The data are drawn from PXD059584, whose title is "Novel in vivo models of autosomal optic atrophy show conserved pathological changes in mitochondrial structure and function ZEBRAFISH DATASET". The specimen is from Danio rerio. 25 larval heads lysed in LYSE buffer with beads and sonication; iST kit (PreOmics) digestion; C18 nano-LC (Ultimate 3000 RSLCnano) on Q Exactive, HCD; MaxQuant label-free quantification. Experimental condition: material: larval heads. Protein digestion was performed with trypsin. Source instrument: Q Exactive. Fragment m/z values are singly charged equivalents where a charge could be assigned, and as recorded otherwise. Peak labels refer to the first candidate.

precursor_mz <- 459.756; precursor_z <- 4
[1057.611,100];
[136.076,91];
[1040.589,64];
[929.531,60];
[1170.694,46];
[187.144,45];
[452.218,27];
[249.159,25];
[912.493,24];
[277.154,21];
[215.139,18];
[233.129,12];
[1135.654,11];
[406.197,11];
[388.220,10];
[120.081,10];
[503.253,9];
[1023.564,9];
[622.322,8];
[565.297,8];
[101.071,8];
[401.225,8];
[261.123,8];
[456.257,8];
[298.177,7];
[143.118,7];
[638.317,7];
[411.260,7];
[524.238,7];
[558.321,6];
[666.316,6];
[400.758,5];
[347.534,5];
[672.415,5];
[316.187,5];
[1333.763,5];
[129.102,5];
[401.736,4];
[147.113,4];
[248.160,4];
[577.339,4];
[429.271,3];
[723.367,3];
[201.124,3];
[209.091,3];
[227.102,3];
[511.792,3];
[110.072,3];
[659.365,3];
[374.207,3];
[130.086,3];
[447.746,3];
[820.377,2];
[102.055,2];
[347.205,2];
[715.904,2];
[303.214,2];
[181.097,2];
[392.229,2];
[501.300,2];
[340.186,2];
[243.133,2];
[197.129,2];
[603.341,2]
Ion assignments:
101.07 → imm Q
102.06 → imm E
129.10 → y1-H2O
130.09 → y1-NH3
136.08 → imm Y
147.11 → y1
209.09 → int. EP-H2O
215.14 → int. LE-CO
227.10 → int. EP
233.13 → int. PY-CO
243.13 → int. LE
249.16 → a2
261.12 → int. PY
277.15 → b2
303.21 → y2
340.19 → int. LEP
374.21 → int. PYL
400.76 → y6²⁺
406.20 → b3
503.25 → b4
558.32 → y13³⁺
577.34 → y9-NH3²⁺
638.32 → a5
666.32 → b5
715.90 → y11²⁺
1040.59 → y8-NH3
1057.61 → y8
1170.69 → y9
1333.76 → y10
Best match: YLEPYLQEVIRERK
Reliability: 0.99
Modifications: none
Molecular formula: C84H134N22O24
Backbone bonds with an ion: 9 of 13
Taxon: Danio rerio